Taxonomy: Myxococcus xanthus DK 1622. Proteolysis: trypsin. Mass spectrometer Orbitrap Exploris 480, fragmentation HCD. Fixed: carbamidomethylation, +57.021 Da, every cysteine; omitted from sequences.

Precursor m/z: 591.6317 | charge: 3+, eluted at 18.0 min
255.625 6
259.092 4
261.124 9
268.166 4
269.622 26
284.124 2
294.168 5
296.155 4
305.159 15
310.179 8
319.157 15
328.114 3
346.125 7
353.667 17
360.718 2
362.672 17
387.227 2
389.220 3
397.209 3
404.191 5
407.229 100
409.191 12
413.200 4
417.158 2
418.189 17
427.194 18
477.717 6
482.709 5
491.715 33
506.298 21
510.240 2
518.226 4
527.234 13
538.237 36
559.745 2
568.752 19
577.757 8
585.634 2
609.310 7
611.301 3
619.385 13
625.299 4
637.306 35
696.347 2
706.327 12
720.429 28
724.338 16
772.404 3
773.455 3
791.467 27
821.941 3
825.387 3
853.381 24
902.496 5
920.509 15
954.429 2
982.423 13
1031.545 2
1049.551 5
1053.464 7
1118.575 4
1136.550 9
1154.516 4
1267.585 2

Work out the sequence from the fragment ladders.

For precursor m/z 591.6317 and charge 3+: neutral mass 1771.873 Da.

The y series is read from the C-terminus and starts from water plus a proton (19.018):
y2 310.179: +291.161 = a gap consistent with K + Y
y3 407.229: +97.050 = P
y4 506.298: +99.069 = V
y5 619.385: +113.087 = L/I
y6 720.429: +101.044 = T
y7 791.467: +71.038 = A
y8 920.509: +129.042 = E
y9 1049.551: +129.042 = E
From the end of the y ladder to the whole peptide (MH+): 723.33 = a gap that this step does not resolve

b ions read from the N-terminal end; the starting point is a proton (1.007):
b2 294.168: +293.161 = a gap consistent with H + R
b3 409.191: +115.023 = D
b4 538.237: +129.046 = E
b5 637.306: +99.069 = V
b6 724.338: +87.032 = S
b7 853.381: +129.043 = E
b8 982.423: +129.042 = E
b9 1053.464: +71.041 = A
b10 1154.516: +101.052 = T
b11 1267.585: +113.069 = L/I

From these steps alone: [293.161 Da]DEVSEEATLVP[291.161 Da]. Each L may be isoleucine.

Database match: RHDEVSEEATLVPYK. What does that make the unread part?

RH weighs 293.160, for the gap of 293.161.
YK weighs 291.158, for the gap of 291.161.
Whole peptide: calculated 1771.874 Da, measured 1771.873.

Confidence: 99%
Identified fragments: 259.092 -> EE internal | 261.124 -> PY internal | 269.622 -> b4 2+ | 294.168 -> b2 | 310.179 -> y2 | 319.157 -> b5 2+ | 328.114 -> SEE-H2O internal | 346.125 -> SEE internal | 353.667 -> b6-H2O 2+ | 360.718 -> y6 2+ | 362.672 -> b6 2+ | 387.227 -> y7-H2O 2+ | 389.220 -> y3-H2O | 407.229 -> y3 | 409.191 -> b3 | 418.189 -> b7-H2O 2+ | 427.194 -> b7 2+ | 482.709 -> b8-H2O 2+ | 491.715 -> b8 2+ | 506.298 -> y4 | 510.240 -> a4 | 518.226 -> b9-H2O 2+ | 527.234 -> b9 2+ | 538.237 -> b4 | 568.752 -> b10-H2O 2+ | 577.757 -> b10 2+ | 585.634 -> precursor-H2O 3+ | 609.310 -> a5 | 619.385 -> y5 | 625.299 -> b11-H2O 2+ | 637.306 -> b5 | 696.347 -> a6 | 706.327 -> b6-H2O | 720.429 -> y6 | 724.338 -> b6 | 773.455 -> y7-H2O | 791.467 -> y7 | 825.387 -> a7 | 853.381 -> b7 | 902.496 -> y8-H2O | 920.509 -> y8 | 954.429 -> a8 | 982.423 -> b8 | 1031.545 -> y9-H2O | 1049.551 -> y9 | 1053.464 -> b9 | 1118.575 -> y10-H2O | 1154.516 -> b10 | 1267.585 -> b11